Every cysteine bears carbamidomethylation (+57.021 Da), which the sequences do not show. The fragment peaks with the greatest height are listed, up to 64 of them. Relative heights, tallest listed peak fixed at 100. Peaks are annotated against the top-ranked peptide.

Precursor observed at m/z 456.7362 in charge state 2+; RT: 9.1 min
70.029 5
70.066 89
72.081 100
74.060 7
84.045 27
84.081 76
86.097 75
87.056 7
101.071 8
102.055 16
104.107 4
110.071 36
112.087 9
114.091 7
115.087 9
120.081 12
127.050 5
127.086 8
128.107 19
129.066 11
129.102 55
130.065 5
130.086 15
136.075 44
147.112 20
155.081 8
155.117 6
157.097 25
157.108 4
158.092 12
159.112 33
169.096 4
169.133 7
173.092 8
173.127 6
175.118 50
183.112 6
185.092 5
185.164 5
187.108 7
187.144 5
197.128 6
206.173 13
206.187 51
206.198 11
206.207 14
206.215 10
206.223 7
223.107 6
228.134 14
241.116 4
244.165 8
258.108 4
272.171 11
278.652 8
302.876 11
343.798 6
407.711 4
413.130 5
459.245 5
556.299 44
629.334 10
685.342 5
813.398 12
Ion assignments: 175.118 [y1]; 459.245 [y3]; 556.299 [y4]; 278.652 [y4 2+]; 685.342 [y5]; 813.398 [y7]; 157.097 [b2]; 228.134 [b3]; 157.108 [y1-H2O]; 158.092 [y1-NH3]; 129.102 [a2]; 101.071 [GA-CO internal]; 129.066 [GA internal]; 258.108 [GAE internal]; 70.066 [imm. P]; 72.081 [imm. V]; 84.045 [imm. E-H2O]; 102.055 [imm. E]; 110.071 [imm. H]; 112.087 [imm. R-NH3]; 120.081 [imm. F]
Best candidate: VGAEPFHR
How sure: 0.99
Could also be: nothing close
Precursor error: -3.8 ppm; Matched intensity: 49%; Neutral mass: 911.458 Da

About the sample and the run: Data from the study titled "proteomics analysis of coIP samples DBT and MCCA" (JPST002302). Organism of origin: Mus musculus. Proteins were cut into peptides with trypsin. Acquisition details: instrument Q Exactive, fragmentation HCD.